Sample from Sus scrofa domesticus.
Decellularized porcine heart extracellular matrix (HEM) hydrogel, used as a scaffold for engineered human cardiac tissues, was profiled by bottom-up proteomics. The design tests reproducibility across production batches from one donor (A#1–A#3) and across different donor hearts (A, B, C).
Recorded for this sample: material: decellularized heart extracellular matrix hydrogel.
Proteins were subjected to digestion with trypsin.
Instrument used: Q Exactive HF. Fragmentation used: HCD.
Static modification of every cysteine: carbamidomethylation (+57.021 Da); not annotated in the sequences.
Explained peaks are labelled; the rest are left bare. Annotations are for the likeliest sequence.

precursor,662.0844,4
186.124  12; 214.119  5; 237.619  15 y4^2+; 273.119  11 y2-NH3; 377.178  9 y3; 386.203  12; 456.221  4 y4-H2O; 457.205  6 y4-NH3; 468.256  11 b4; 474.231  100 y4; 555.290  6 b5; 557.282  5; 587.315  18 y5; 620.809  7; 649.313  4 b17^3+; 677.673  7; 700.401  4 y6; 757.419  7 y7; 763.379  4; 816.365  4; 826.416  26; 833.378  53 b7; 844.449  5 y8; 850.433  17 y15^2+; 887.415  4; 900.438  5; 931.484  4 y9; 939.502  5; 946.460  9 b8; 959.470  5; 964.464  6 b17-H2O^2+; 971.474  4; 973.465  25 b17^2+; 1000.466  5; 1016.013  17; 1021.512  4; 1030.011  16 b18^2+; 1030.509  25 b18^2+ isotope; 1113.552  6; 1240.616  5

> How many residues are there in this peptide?
Its length is 23 residues.

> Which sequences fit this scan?
RPVDSYDIPKREEESSGLLPSDR
Certainty: confident, 99%

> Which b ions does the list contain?
b4, b5, b7, b8, b17 and b18.

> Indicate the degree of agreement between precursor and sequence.
Computed m/z 662.0846, giving -0.3 ppm error.

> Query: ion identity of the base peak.
The signal at m/z 474.231 is annotated y4: the last 4 residues (PSDR), charge 1+.

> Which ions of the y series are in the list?
y3, y4, y5, y6, y7, y8, y9 and y15.